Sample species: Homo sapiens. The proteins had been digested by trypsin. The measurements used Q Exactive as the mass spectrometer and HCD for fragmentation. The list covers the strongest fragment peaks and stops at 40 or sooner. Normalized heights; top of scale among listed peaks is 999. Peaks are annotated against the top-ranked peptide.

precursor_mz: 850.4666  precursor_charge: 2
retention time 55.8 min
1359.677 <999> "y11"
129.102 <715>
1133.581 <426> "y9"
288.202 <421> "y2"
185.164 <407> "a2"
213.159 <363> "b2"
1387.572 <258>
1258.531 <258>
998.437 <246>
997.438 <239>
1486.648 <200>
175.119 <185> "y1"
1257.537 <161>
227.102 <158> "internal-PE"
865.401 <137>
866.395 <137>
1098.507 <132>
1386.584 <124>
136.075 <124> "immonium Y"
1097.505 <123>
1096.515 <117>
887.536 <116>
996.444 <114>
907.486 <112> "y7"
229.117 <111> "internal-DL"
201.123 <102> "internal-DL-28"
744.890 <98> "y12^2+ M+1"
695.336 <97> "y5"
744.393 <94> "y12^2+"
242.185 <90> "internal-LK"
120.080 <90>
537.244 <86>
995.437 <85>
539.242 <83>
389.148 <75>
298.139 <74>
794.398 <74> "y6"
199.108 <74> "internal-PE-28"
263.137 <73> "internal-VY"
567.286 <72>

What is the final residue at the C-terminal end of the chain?
Arginine [R].

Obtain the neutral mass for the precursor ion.
1698.919 Da, from (m/z − 1.00728) × 2.

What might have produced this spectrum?
VLKPEPELVYEDLR - 99%

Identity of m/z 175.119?
The peak at m/z 175.119 is assigned to y1, which represents the last residue (R), charge 1+.

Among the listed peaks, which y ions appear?
y1, y2, y5, y6, y7, y9, y11 and y12.

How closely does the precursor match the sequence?
Computed m/z 850.4669, giving -0.3 ppm error.